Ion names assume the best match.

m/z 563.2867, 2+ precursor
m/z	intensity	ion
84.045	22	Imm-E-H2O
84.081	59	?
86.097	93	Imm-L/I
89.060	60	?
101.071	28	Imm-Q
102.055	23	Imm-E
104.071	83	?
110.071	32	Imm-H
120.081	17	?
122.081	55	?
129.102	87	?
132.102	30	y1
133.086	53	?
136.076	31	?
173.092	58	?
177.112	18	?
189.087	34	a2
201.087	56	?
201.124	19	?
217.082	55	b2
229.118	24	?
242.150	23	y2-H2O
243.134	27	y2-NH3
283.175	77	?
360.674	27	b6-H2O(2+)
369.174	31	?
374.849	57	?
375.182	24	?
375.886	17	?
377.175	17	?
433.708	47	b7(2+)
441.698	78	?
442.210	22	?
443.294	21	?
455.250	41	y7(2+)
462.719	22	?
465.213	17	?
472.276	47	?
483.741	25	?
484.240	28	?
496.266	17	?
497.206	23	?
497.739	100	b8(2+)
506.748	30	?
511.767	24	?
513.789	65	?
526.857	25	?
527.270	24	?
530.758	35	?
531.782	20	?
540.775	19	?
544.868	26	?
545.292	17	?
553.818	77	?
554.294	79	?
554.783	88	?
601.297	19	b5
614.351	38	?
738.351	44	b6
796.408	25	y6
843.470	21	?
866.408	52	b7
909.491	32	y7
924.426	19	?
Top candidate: SELDRHQQL
Confidence: 99%
Modifications: none
Formula: C46H76N16O17
Monoisotopic mass: 1124.5574 Da
Precursor mass error: +1.3 ppm
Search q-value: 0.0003
Protein: RWD domain-containing protein 2A (RWDD2A, Q9UIY3)
Position in protein: 92-100
Precursor neutral mass: 1124.559 Da
Residues whose order the peaks leave open: S1-E2, D4-R5

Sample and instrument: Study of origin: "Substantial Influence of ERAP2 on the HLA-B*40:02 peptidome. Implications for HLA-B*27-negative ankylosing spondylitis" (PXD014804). The sample material stems from Homo sapiens. Experimental condition: strain: HMy2.C1R transfected with HLA-B*40:02; material: B lymphoblastoid cells; extract: HLA class I-bound peptides (W6/32 immunoaffinity, acid elution). Sample preparation did not include digestion with a protease. Which instrument and fragmentation? Q Exactive and HCD.